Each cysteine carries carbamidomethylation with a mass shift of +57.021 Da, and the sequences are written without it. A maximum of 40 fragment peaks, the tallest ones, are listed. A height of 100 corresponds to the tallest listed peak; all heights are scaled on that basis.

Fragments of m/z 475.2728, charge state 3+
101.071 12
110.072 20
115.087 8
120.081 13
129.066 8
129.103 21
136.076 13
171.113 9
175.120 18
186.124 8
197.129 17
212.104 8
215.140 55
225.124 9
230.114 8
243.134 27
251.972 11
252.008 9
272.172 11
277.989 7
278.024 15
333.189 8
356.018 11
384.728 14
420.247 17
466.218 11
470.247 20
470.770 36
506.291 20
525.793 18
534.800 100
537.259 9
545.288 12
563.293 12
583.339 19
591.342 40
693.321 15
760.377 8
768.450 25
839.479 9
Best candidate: ELIGATAGKLHTGR 0.99
Modified residues: none
Calculated mass: 1422.7943 Da
Intensity explained: 72%
Backbone bonds with an ion: 10 of 13
Taxon: Homo sapiens
Order taken from the database: E1-L2, G8-K9, T12-G13
What each peak is:
101.071 12 GA-28 internal
110.072 20 H immonium
115.087 8 ?
120.081 13 ?
129.066 8 GA internal
129.103 21 ?
136.076 13 ?
171.113 9 IG internal
175.120 18 y1
186.124 8 GK internal
197.129 17 ?
212.104 8 GAT-18 internal
215.140 55 a2
225.124 9 b2-18
230.114 8 GAT internal
243.134 27 b2
251.972 11 ?
252.008 9 ?
272.172 11 ?
277.989 7 ?
278.024 15 ?
333.189 8 y3
356.018 11 ?
384.728 14 y7(2+)
420.247 17 y8(2+)
466.218 11 ?
470.247 20 y4
470.770 36 y9(2+)
506.291 20 y10(2+)
525.793 18 y11-18(2+)
534.800 100 y11(2+)
537.259 9 ?
545.288 12 ?
563.293 12 ?
583.339 19 y5
591.342 40 y12(2+)
693.321 15 ?
760.377 8 ?
768.450 25 y7
839.479 9 y8

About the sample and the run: The biological source of the sample is Homo sapiens. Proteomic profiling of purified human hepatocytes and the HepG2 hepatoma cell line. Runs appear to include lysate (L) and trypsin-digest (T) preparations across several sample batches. Recorded for this sample: method: Q Exactive, LC-MS/MS. Cleaved with trypsin. Fragmentation: HCD.